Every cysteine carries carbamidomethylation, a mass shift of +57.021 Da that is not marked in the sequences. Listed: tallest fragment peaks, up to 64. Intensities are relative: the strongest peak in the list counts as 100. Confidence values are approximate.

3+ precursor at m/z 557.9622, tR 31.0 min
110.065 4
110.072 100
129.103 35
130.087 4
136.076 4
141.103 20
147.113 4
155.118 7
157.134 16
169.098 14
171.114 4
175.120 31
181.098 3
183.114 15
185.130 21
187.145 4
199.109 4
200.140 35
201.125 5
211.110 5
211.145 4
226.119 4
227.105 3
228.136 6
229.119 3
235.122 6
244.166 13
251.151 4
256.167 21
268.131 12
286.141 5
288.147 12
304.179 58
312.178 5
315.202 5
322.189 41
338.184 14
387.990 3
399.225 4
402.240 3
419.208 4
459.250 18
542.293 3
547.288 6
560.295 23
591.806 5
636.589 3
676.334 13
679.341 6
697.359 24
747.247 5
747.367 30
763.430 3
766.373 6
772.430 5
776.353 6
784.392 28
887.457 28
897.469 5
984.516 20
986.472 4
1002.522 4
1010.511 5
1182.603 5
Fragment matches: 110.072 -> Imm-H, 141.103 -> internal-PA-28, 157.134 -> a2, 169.098 -> internal-PA, 171.114 -> internal-PT-28, 175.120 -> y1, 181.098 -> internal-PT-18, 183.114 -> internal-SL-18, 185.130 -> b2, 199.109 -> internal-PT, 201.125 -> internal-SL, 235.122 -> internal-HP, 251.151 -> internal-LH, 268.131 -> internal-PTS-18, 286.141 -> internal-PTS, 304.179 -> b3-18, 312.178 -> y2, 322.189 -> b3, 338.184 -> internal-LSH, 399.225 -> internal-PTSL, 459.250 -> y3, 542.293 -> y4-18, 560.295 -> y4, 591.806 -> y10^2, 679.341 -> y5-18, 697.359 -> y5, 766.373 -> y6-18, 784.392 -> y6, 897.469 -> y7, 984.516 -> y8, 1182.603 -> y10
Candidates, best first: {"ALHPAPTSLSHTFHR": "high"}
Calculated mass: 1670.8641 Da
Precursor error: +0.4 ppm
Bond coverage: 11 of 14
Taxon: Homo sapiens
Stretches of unproven order: A1-L2, P4-A5, P6-T7

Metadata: The analysed material came from Homo sapiens. Ions fragmented via HCD.